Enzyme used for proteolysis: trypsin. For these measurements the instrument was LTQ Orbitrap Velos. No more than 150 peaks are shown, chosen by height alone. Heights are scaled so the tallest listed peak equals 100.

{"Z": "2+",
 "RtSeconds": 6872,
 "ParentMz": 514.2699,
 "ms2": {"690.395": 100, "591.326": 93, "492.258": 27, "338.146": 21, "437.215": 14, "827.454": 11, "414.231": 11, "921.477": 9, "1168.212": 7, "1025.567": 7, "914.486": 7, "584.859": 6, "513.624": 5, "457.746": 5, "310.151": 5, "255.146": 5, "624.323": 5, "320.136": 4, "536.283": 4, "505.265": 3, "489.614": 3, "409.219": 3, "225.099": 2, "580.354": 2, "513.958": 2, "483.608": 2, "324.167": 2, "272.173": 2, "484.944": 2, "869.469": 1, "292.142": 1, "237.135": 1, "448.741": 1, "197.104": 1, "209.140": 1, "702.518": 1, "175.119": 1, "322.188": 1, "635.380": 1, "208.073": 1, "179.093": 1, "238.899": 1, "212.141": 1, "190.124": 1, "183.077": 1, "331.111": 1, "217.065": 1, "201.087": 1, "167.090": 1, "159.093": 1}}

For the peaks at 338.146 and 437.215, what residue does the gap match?
That is a gap of 99.069, so it matches valine (V) (residue mass 99.068).

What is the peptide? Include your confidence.
[+42.0106]-ASHVVGYPR [99%]

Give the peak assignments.
ion	m/z
y(1) +R	175.119
y(2) +P	272.173
y(4) +GY	492.258
y(5) +V	591.326
y(6) +V	690.395
y(7) +H	827.454
y(7)²⁺	414.231
y(8) +S	914.486
y(8)²⁺	457.746
b(2) +[+42.0106]-AS	201.087
b(3) +H	338.146
b(4) +V	437.215
b(5) +V	536.283
y(2)-NH3	255.146
y(8)-H2O²⁺	448.741
b(2)-H2O	183.077
b(3)-H2O	320.136
a(3)	310.151
a(4)	409.219
parent-H2O²⁺	505.265
SH-CO internal	197.104
HV-CO internal	209.140
SH internal	225.099
HV internal	237.135
SHV internal	324.167

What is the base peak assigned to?
m/z 690.395 is labelled y(6), which refers to the last 6 residues (VVGYPR), charge 1+.

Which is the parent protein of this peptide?
5-methyltetrahydropteroyltriglutamate--homocysteine S-methyltransferase (LOC112274142, A9RT52), residues 2 to 10; number of other genes with the same peptide: 1.

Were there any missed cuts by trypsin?
No missed cleavages.

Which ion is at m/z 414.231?
The peak at m/z 414.231 is y(7)²⁺: the last 7 residues (HVVGYPR), charge 2+.